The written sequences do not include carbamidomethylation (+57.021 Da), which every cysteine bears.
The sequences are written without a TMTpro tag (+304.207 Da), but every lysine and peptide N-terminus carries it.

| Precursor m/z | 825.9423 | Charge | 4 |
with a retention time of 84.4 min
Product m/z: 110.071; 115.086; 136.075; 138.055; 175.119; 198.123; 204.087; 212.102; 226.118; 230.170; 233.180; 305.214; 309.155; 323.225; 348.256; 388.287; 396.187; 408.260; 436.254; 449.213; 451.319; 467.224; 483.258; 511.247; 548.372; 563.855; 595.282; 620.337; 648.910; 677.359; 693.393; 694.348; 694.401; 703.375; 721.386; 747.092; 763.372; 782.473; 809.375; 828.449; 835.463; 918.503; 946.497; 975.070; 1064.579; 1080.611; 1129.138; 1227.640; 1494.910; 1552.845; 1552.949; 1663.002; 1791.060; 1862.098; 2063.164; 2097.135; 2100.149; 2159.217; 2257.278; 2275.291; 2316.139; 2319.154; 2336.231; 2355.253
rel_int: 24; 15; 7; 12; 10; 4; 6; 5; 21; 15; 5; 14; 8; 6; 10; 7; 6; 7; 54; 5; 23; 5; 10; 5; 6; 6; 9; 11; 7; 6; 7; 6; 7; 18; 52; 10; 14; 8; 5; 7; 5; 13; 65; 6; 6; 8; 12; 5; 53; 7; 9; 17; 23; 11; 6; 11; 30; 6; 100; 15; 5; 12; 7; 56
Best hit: MPSTPQPPNSAGAVS[+79.9663]PTGIKNEK
Est. probability: 99%
Modifications: phosphorylation on S15 | Chemical formula: C122[13C]21H238N31[15N]6O46PS | Monoisotopic mass: 3299.7407 Da | Error: -0.2 ppm | Backbone bonds with an ion: 10 of 22 | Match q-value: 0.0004 | Protein: Transcription factor SOX-6 (Sox6, A0A0G2JTZ2) | Position in protein: 385-407 | Species: Rattus norvegicus
Ions assigned: internal PQ-CO (198.123), internal PN (212.102), internal PQ (226.118), whole tag (305.214), internal PPN (309.155), internal PPNS (396.187), a1 (408.260), b1 (436.254), y1 (451.319), internal PPNSA (467.224), internal PSTPQ (511.247), y4^2+ (563.855), b3 (620.337), y6^2+ (648.910), a4 (693.393), y3 (694.401), b4-H2O (703.375), b4 (721.386), y9-H3PO4^2+ (782.473), y18^3+ (828.449), a6 (918.503), b6 (946.497), y14-H3PO4^2+ (975.070), y16-H3PO4^2+ (1080.611), y17-H3PO4^2+ (1129.138), y8 (1494.910), y10-H3PO4 (1663.002), y12-H3PO4 (1791.060), y13-H3PO4 (1862.098), y15-H3PO4 (2063.164), y17-H3PO4 (2257.278), y17 (2355.253)

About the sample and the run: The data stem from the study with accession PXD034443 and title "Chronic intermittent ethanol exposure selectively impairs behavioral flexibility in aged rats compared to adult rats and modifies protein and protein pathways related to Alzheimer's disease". organism=Rattus norvegicus. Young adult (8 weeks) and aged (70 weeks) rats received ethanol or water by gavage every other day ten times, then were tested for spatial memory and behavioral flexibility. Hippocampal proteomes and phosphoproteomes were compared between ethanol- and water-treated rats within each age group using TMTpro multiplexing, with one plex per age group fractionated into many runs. The protein sample was treated with trypsin for digestion. Instrument | Q Exactive HF.